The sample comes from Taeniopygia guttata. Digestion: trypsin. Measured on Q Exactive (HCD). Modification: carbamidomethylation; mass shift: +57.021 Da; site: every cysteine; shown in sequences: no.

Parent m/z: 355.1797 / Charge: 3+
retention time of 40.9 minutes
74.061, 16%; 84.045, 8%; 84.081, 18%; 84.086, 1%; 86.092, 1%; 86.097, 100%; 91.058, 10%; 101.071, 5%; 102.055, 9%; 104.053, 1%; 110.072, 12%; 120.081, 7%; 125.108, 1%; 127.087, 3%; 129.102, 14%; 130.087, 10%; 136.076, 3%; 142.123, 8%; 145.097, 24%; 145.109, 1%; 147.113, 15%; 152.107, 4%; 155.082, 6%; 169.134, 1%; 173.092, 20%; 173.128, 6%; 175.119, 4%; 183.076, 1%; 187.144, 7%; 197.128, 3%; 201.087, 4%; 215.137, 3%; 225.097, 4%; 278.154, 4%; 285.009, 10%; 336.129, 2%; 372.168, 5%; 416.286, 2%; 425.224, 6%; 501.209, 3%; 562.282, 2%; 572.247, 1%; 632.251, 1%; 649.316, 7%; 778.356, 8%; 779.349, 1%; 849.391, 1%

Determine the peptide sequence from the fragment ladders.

Neutral precursor mass: 1062.517 Da, from m/z 355.1797 at charge 3+.

y ions, from the C-terminus, starting at water plus a proton (19.018):
y1 147.113: +128.095 = K
y2 278.154: +131.041 = M
y3 425.224: +147.070 = F
y4 562.282: +137.058 = H
y5 649.316: +87.034 = S
y6 778.356: +129.040 = E
y7 849.391: +71.035 = A
From the last y ion to the intact peptide (MH+): 214.13 = a mass that would fit L/I + T

Combined: <214.13>AESHFMK. These steps give only the mass of each gap.

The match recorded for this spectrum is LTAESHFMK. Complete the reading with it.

- LT: calculated 214.132, observed 214.13
Whole peptide: calculated 1062.517 Da, measured 1062.517.

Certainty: 99%
Peak annotations: 147.113 (y1), 74.061 (y1^2), 278.154 (y2), 425.224 (y3), 562.282 (y4), 649.316 (y5), 778.356 (y6), 849.391 (y7), 215.137 (b2), 129.102 (y1-H2O), 130.087 (y1-NH3), 197.128 (b2-H2O), 187.144 (a2), 145.097 (int(TA-CO)), 155.082 (int(TA-H2O)), 173.092 (int(TA)), 183.076 (int(AE-H2O)), 201.087 (int(AE)), 225.097 (int(SH)), 372.168 (int(SHF)), 501.209 (int(ESHF)), 84.045 (imm. E-H2O), 84.081 (imm. K-NH3), 86.097 (imm. L/I), 102.055 (imm. E), 104.053 (imm. M), 110.072 (imm. H), 120.081 (imm. F)